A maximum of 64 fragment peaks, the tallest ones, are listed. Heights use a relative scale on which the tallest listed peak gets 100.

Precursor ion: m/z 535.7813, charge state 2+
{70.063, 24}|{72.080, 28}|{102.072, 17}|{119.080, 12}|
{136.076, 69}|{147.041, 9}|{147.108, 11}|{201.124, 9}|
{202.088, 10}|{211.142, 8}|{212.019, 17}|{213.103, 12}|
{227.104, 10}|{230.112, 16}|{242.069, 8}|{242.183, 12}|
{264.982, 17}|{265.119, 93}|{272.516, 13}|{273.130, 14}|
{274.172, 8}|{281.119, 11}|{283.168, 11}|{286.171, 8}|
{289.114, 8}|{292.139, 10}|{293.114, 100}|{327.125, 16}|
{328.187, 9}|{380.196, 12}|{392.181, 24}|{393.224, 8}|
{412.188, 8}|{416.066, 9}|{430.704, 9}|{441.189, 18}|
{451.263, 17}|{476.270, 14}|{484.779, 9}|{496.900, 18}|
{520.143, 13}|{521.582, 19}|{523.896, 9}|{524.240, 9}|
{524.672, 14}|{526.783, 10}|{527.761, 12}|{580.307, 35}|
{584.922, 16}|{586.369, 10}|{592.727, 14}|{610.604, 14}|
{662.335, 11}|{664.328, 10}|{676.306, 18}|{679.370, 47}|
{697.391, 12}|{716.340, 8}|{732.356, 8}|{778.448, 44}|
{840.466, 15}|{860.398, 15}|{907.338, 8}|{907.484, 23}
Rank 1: YEVVEYLR [0.99]
Modified residues: none
Theoretical neutral mass: 1069.5444 Da
Precursor error: +3.4 ppm
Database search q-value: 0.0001
Species: Haloferax mediterranei
Precursor neutral mass: 1069.548 Da
Interpreted peaks: Imm-V 72.080, Imm-Y 136.076, a2 265.119, b2 293.114, int(EVV) 328.187, b3 392.181, y3 451.263, precursor-H2O 2+ 526.783, y4 580.307, y5 679.370, y6 778.448, y7 907.484

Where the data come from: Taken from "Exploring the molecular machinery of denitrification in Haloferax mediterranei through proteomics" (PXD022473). The material is from Haloferax mediterranei ATCC 33500. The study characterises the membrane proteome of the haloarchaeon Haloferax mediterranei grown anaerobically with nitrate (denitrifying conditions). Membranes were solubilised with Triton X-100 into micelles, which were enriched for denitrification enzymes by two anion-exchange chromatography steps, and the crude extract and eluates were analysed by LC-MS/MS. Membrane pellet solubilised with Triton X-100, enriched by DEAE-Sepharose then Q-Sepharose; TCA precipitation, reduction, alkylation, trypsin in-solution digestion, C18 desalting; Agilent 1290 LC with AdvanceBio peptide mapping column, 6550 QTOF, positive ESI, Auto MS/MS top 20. Conditions of this sample: strain: R-4 (ATCC 33500); material: membrane fraction (detergent micelles); genotype: wild type; treatment: anaerobic with 50 mM nitrate (denitrifying); time: 6 days anaerobic incubation; medium: 20% salt water with 0.5% yeast extract; extract: Triton X-100 solubilised membrane proteins; method: reversed-phase peptide LC, positive ESI QTOF, Auto MS/MS. Peptides were generated by digestion with trypsin. The technique used to fragment the peptides was CID.